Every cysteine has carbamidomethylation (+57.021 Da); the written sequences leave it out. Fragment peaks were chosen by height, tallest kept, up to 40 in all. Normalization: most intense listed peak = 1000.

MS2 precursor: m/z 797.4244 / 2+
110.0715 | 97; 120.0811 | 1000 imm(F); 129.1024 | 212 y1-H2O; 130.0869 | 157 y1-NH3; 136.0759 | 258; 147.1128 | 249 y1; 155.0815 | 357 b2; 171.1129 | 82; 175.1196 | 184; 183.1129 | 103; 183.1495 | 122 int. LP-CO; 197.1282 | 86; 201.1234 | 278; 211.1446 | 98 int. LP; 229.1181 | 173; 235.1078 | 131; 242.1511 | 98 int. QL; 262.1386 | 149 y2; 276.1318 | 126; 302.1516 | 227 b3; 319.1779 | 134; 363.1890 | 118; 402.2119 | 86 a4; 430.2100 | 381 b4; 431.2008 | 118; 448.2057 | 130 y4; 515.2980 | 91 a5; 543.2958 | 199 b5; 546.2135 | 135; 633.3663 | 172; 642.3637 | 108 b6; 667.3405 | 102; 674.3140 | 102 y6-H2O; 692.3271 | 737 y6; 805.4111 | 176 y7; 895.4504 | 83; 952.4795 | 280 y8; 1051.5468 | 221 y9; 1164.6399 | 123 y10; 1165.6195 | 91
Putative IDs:
#1 PGFQLVFLPFADDK (confidence 99%)
Mods: none
Formula: C78H112N16O20
Theoretical neutral mass: 1592.8239 Da
Mass error: +6.5 ppm
Intensity explained: 68%
From protein: X-ray repair cross-complementing protein 6 (XRCC6, P12956)
Protein's organism: Homo sapiens
Order not shown by the fragments: P1-G2, P9-F10, A11-D12

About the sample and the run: The biological material was derived from Homo sapiens. Conditions of this sample: material: cell line; strain: COV318. Tandem mass spectra were obtained by HCD.